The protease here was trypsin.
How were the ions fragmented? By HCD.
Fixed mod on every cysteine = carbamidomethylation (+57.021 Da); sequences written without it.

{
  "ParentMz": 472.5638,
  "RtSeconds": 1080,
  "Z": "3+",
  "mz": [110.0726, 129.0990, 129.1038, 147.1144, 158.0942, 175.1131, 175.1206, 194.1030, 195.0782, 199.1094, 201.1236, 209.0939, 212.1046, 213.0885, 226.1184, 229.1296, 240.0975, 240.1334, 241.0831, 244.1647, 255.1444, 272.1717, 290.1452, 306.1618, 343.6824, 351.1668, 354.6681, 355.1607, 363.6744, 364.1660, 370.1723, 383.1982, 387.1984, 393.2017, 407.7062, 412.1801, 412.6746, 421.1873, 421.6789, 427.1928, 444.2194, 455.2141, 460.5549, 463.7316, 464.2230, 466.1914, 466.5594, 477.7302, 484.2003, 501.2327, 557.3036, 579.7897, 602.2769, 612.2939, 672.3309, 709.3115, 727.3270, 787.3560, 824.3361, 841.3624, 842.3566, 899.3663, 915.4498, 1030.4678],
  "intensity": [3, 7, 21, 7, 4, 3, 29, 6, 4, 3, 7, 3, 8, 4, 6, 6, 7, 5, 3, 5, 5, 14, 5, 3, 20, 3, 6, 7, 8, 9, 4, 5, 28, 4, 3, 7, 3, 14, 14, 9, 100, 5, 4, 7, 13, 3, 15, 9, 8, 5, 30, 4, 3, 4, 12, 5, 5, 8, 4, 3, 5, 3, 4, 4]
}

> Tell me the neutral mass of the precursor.
1414.670 Da, from (m/z − 1.00728) × 3.

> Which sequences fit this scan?
QEKDKDDLGPDR
Confidence: high, 99%
Competing matches: none close

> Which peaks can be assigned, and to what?
* 444.2194 = y4
* 557.3036 = y5
* 175.1206 = y1
* 387.1984 = y3
* 466.5594 = p-H2O 3+
* 421.1873 = b7-H2O 2+
* 421.6789 = b7-NH3 2+
* 672.3309 = y6
* 427.1928 = y4-NH3
* 364.1660 = b6-NH3 2+
* 477.7302 = b8-H2O 2+
* 484.2003 = b4-NH3
* 363.6744 = b6-H2O 2+
* 787.3560 = y7
* 240.0975 = b2-H2O
* 194.1030 = y3 2+
* 727.3270 = b6-NH3
* 501.2327 = b4
* 290.1452 = y2
* 842.3566 = b7-NH3
* 158.0942 = y1-NH3
* 579.7897 = y10 2+
* 612.2939 = b5-NH3
* 213.0885 = int(PD)
* 370.1723 = y3-NH3
* 915.4498 = y8
* 306.1618 = b5-H2O 2+
* 241.0831 = b2-NH3
* 841.3624 = b7-H2O

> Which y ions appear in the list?
y1, y2, y3, y4, y5, y6, y7, y8 and y10.

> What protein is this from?
GTPase-activating protein and VPS9 domain-containing protein 1 (GAPVD1, Q14C86), residues 999 to 1010.

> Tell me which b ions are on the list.
b4.

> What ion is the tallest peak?
At m/z 444.2194: y4, corresponding to the last 4 residues (GPDR), charge 1+.